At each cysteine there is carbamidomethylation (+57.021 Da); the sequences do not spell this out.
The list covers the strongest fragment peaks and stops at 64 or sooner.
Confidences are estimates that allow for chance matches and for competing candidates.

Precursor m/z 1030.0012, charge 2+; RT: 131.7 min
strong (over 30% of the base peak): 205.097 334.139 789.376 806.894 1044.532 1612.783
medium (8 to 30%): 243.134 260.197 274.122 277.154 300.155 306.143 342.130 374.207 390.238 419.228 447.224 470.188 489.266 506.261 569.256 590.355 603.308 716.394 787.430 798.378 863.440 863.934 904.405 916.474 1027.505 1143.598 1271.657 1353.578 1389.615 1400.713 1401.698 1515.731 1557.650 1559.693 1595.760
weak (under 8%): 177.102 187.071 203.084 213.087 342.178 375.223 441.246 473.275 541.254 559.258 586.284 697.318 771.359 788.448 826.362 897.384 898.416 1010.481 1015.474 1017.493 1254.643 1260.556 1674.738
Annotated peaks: y2 +LK (260.197); y3 +D (375.223); y4 +N (489.266); y5 +N (603.308); y6 +L (716.394); y7 +A (787.430); y8 +E (916.474); y9 +Q (1044.532); y10 +V (1143.598); y11 +Q (1271.657); y12 +E (1400.713); y13 +D (1515.731); y14 +P (1612.783); y14²⁺ (806.894); y15²⁺ +L (863.440); b2 +FG (205.097); b3 +E (334.139); b4 +L (447.224); b9 (1015.474); y5-NH3 (586.284); y9-NH3 (1027.505); y11-NH3 (1254.643); y14-NH3 (1595.760); y14-NH3²⁺ (798.378); a2 (177.102); a3 (306.143); a4 (419.228); internal GE (187.071); internal PD (213.087); internal EL (243.134); internal GEL (300.155); internal PDE (342.130); internal LNN (342.178); internal PDEQ (470.188); internal PDEQV (569.256); internal PDEQVQ (697.318)
Ranking:
  FGELPDEQVQEALNNDLK - 99%
Mods: none
Calculated monoisotopic mass: 2057.9906 Da
Bonds covered: 15 of 17
Protein match: Uncharacterized protein aq_1850 (aq_1850, O67702)
Measured neutral mass: 2057.988 Da
Stretches of unproven order: F1-G2, L17-K18

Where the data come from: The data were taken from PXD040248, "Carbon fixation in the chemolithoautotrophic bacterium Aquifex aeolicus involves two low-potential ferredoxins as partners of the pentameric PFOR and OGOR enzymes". Material from Aquifex aeolicus was analysed. Protease: trypsin. Instrument: Q Exactive; fragmentation: HCD.